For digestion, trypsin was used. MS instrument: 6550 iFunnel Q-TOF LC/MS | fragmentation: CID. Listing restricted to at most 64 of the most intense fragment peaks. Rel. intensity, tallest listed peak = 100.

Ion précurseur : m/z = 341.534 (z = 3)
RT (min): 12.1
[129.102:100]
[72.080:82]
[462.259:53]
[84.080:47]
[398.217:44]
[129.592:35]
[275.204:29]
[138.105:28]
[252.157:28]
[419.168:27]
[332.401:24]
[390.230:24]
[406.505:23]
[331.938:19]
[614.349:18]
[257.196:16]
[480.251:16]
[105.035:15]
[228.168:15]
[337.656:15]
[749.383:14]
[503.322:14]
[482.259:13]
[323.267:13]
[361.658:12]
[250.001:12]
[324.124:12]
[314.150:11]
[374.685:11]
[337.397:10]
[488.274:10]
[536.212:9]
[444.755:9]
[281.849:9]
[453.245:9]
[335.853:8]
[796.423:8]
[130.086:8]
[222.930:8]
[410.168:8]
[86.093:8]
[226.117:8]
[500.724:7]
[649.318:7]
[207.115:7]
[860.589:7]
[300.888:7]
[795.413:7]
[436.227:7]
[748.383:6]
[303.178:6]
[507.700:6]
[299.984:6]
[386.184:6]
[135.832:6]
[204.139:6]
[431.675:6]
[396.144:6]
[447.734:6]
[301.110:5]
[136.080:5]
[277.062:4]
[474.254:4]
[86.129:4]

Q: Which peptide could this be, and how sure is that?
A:
1) VKYELDKK 99%

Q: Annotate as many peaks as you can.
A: y1-H2O 129.10; imm(V) 72.08; y7^2+ 462.26; imm(K-NH3) 84.08; y6^2+ 398.22; y2-NH3^2+ 129.59; y2 275.20; y2^2+ 138.11; y4^2+ 252.16; y3 390.23; y5-H2O 614.35; y2-H2O 257.20; b2 228.17; y4 503.32; y7-H2O^2+ 453.25; parent-NH3^3+ 335.85; y1-NH3 130.09; imm(L/I) 86.09; y6 795.41; b6 748.38

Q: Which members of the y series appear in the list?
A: y2, y3, y4, y6 and y7.

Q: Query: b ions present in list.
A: b2 and b6.